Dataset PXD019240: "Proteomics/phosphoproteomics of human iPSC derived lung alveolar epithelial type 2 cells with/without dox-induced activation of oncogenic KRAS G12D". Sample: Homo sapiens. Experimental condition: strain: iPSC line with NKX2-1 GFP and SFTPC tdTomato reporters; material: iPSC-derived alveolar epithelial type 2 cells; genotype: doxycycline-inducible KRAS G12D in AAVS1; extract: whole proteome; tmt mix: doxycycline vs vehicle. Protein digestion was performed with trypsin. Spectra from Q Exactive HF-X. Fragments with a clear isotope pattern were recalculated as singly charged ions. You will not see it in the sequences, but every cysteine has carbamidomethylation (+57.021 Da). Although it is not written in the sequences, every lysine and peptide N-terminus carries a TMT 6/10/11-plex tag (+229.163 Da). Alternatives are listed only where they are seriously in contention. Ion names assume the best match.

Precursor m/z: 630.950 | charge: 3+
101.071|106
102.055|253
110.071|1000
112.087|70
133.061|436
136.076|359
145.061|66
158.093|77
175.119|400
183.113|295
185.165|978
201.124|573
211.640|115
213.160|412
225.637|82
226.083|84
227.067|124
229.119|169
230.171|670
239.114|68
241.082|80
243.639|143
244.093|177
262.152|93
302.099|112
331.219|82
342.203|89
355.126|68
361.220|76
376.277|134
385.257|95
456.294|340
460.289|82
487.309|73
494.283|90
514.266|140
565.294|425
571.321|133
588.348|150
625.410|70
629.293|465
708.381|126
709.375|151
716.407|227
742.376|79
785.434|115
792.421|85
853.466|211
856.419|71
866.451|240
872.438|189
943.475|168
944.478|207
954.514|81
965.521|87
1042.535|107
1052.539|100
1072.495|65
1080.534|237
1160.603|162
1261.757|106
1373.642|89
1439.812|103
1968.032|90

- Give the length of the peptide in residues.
  Number of residues: 14.

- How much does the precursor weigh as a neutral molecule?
  Mass (neutral) 1889.828 Da, computed as (m/z − 1.00728) × 3.

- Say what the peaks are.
  133.06 -> y1 +N, 331.22 -> b1 +T, 494.28 -> b2 +Y, 709.38 -> b5 +ASG, 872.44 -> b6 +Y, 943.48 -> b7 +A, 1080.53 -> b8 +H, 244.09 -> y2-H2O, 1052.54 -> a8, 101.07 -> imm Q, 102.06 -> imm E, 110.07 -> imm H, 136.08 -> imm Y, 230.17 -> cleaved tag

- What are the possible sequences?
  TYASGYAHYEEQEN 0.99

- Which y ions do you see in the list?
  y1.

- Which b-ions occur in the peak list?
  b1, b2, b5, b6, b7 and b8.

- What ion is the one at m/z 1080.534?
  The annotation at m/z 1080.534 is b8, which stands for the first 8 residues (TYASGYAH), charge 1+.